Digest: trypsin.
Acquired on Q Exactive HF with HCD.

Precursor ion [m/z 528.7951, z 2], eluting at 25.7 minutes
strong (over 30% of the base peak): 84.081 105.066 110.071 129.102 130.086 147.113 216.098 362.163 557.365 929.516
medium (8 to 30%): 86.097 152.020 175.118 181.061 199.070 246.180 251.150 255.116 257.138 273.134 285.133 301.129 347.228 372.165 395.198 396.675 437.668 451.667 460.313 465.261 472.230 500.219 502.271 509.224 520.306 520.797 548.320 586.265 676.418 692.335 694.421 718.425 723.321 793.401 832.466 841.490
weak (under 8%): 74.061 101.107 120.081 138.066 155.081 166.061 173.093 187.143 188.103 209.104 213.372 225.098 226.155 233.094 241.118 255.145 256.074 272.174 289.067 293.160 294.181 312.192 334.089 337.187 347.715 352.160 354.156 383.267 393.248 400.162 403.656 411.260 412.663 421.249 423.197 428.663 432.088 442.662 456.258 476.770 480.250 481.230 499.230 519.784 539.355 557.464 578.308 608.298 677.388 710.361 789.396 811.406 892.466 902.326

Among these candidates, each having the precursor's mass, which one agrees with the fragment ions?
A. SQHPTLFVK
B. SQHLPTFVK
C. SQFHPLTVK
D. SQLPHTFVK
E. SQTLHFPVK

Option C, SQFHPLTVK.

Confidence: firm, 99%
What each peak is: 110.071 is immonium H, 557.365 is y(5), 216.098 is b(2), 84.081 is immonium K-17, 129.102 is y(1)-18, 147.113 is y(1), 130.086 is y(1)-17, 841.490 is y(7), 86.097 is immonium L/I, 500.219 is b(4), 694.421 is y(6), 285.133 is int. FH, 246.180 is y(2), 347.228 is y(3), 472.230 is a(4), 676.418 is y(6)-18, 793.401 is b(7)-18, 257.138 is int. FH-28, 199.070 is b(2)-17, 460.313 is y(4), 811.406 is b(7), 312.192 is int. PLT, 421.249 is y(7)^2+, 347.715 is y(6)^2+, 539.355 is y(5)-18, 892.466 is b(8)-18, 476.770 is y(8)-17^2+, 294.181 is int. PLT-18, 411.260 is int. PLTV, 120.081 is immonium F, 74.061 is immonium T, 101.107 is immonium K, 519.784 is prec-18^2+, 188.103 is a(2), 710.361 is b(6)